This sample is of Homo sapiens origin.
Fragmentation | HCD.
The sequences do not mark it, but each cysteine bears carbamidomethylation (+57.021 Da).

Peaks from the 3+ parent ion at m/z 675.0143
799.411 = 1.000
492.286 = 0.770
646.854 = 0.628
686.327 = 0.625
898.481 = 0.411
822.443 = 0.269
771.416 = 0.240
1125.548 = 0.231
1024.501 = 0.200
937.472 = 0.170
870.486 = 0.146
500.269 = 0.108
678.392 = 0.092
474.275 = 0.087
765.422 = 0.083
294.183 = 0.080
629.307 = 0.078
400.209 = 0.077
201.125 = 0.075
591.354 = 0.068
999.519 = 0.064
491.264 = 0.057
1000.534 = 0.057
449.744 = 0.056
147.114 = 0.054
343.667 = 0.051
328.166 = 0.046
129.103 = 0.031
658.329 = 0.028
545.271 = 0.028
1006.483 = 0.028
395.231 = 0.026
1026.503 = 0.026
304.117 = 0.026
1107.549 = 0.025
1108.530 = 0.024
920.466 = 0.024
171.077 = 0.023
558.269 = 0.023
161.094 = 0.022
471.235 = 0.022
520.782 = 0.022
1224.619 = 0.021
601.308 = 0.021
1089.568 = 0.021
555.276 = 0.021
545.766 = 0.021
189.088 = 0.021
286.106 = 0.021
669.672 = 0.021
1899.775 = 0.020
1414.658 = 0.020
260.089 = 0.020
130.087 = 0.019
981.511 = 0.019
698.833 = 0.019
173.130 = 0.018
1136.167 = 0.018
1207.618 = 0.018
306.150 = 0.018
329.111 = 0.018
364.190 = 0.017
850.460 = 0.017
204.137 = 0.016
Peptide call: RGQESAGIVTSDGSSVPTFK
Assignment confidence: 0.99
Other possibilities: none
Monoisotopic mass: 2022.0018 Da
Fragment annotation:
- 799.411: b8
- 492.286: y4
- 686.327: b7
- 898.481: b9
- 822.443: y8
- 771.416: a8
- 1125.548: y11
- 1024.501: y10
- 937.472: y9
- 870.486: a9
- 500.269: b10²⁺
- 678.392: y6
- 474.275: y4-H2O
- 765.422: y7
- 294.183: y2
- 629.307: b6
- 400.209: b8²⁺
- 201.125: internal VT
- 591.354: y5
- 491.264: b10-H2O²⁺
- 449.744: b9²⁺
- 147.114: y1
- 343.667: b7²⁺
- 129.103: y1-H2O
- 658.329: a7
- 1006.483: y10-H2O
- 395.231: y3
- 304.117: internal TSD
- 1107.549: y11-H2O
- 1108.530: y11-NH3
- 171.077: internal TS-H2O
- 558.269: b5
- 161.094: internal TS-CO
- 471.235: b4
- 1224.619: y12
- 601.308: a6
- 189.088: internal TS
- 286.106: internal TSD-H2O
- 1414.658: b15-H2O
- 260.089: internal SDG
- 130.087: y1-NH3
- 981.511: b10-H2O
- 173.130: internal VT-CO
- 306.150: b6-H2O²⁺